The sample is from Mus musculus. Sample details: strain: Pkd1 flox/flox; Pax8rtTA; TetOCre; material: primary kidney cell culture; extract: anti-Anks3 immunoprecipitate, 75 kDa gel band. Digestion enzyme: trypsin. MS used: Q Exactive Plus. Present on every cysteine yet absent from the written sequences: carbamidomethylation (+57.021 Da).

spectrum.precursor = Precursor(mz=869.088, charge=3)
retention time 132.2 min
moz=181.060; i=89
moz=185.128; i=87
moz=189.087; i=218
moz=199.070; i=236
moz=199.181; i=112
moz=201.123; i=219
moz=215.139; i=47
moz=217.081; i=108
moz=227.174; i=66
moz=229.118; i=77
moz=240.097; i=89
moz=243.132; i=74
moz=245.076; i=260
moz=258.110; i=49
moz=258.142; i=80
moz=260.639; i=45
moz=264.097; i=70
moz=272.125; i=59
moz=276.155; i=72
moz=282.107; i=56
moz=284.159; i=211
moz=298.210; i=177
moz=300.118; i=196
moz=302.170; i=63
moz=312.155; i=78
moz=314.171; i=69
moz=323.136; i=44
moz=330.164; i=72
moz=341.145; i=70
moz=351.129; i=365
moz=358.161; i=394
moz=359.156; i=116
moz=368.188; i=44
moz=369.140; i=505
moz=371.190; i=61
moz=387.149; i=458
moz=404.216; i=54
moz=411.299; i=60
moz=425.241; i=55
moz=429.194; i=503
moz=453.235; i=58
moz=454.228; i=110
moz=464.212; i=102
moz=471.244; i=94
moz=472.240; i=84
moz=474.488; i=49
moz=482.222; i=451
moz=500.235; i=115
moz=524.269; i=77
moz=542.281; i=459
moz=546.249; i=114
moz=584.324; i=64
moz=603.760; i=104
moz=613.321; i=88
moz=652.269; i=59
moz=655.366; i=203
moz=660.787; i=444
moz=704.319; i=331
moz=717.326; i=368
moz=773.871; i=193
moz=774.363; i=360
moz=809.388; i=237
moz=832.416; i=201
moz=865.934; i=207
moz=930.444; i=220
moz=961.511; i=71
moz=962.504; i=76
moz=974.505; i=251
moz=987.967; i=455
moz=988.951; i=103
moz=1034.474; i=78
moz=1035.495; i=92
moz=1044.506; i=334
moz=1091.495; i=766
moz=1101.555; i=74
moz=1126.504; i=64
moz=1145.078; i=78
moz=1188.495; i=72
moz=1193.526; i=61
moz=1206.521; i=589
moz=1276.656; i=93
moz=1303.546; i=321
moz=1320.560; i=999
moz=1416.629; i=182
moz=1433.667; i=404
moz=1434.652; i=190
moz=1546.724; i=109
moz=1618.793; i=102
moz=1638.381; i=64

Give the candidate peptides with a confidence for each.
ESTSLLDELALINN[Deamidated]GSDKGNEQEK (0.99)

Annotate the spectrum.
276.155 y2+
404.216 y3+
704.319 y6+
832.416 y7+
1034.474 y9+
1091.495 y10+
546.249 y10++
1206.521 y11+
603.760 y11++
1320.560 y12+
660.787 y12++
1433.667 y13+
717.326 y13++
1546.724 y14+
773.871 y14++
809.388 y15++
865.934 y16++
930.444 y17++
987.967 y18++
1044.506 y19++
217.081 b2+
258.142 y2-H2O+
1188.495 y11-H2O+
1303.546 y12-NH3+
652.269 y12-NH3++
1416.629 y13-NH3+
1035.495 y19-H2O++
199.070 b2-H2O+
300.118 b3-H2O+
387.149 b4-H2O+
500.235 b5-H2O+
613.321 b6-H2O+
189.087 a2+
185.128 int. LA
199.181 int. LL-CO
201.123 int. SL
215.139 int. EL-CO
227.174 int. LL
229.118 int. LD
240.097 int. EQ-H2O
243.132 int. EL
245.076 int. DE
258.110 int. EQ
284.159 int. TSL-H2O
298.210 int. LAL
302.170 int. TSL
314.171 int. ELA
358.161 int. LDE
411.299 int. LALI
429.194 int. DELA
471.244 int. LLDE

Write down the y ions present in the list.
y2, y3, y6, y7, y9, y10, y11, y12, y13, y14, y15, y16, y17, y18 and y19.

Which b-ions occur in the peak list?
b2.